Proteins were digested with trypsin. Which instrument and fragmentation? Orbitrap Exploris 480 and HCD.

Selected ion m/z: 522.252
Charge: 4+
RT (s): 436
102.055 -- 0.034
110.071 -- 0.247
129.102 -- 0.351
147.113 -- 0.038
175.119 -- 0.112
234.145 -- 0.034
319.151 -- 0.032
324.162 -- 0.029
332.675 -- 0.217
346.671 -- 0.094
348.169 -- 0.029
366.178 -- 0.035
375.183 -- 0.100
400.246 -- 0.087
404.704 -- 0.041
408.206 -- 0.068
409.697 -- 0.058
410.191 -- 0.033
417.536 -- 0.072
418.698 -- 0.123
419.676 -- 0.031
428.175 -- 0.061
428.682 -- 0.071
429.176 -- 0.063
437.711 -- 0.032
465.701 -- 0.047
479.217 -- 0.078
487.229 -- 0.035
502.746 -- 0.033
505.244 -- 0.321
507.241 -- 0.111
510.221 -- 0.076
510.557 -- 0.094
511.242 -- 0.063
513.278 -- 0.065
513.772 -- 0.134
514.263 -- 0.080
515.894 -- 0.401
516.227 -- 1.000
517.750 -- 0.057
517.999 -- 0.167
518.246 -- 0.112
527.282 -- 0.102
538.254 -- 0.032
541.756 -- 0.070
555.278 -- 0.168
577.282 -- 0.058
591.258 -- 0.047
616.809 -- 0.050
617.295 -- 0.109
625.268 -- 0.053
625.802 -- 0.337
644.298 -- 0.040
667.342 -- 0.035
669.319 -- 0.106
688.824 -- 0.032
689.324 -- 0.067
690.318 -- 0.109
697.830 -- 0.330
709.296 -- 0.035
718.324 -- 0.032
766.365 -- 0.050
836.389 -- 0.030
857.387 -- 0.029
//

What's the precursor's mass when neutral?
Computed: 2084.979 Da. Method: (m/z − 1.00728) × 4.

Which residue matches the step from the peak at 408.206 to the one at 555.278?
The spacing comes out at 147.072. That corresponds to phenylalanine (F), residue mass 147.068.

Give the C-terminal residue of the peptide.
R = arginine.

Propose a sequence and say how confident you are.
RHNFHGSPAAHGSMMHRR, probability 0.99

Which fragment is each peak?
immonium H = 110.071, y1 = 175.119, b5^2 = 346.671, b6-18^2 = 366.178, b6^2 = 375.183, b3 = 408.206, b7-18^2 = 409.697, b7-17^2 = 410.191, y11^3 = 417.536, b7^2 = 418.698, y7^2 = 437.711, b9^2 = 502.746, y14^3 = 511.242, prec-18^4 = 517.750, prec-17^4 = 517.999, prec-17^4+i = 518.246, a4 = 527.282, y9^2 = 541.756, b4 = 555.278, y10^2 = 577.282, y11-17^2 = 617.295, y11^2 = 625.802, y12^2 = 669.319, y13-18^2 = 688.824, y13-17^2 = 689.324, y13^2 = 697.830, y14^2 = 766.365, b7 = 836.389, y7-17 = 857.387

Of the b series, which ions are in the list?
b3, b4, b5, b6, b7 and b9.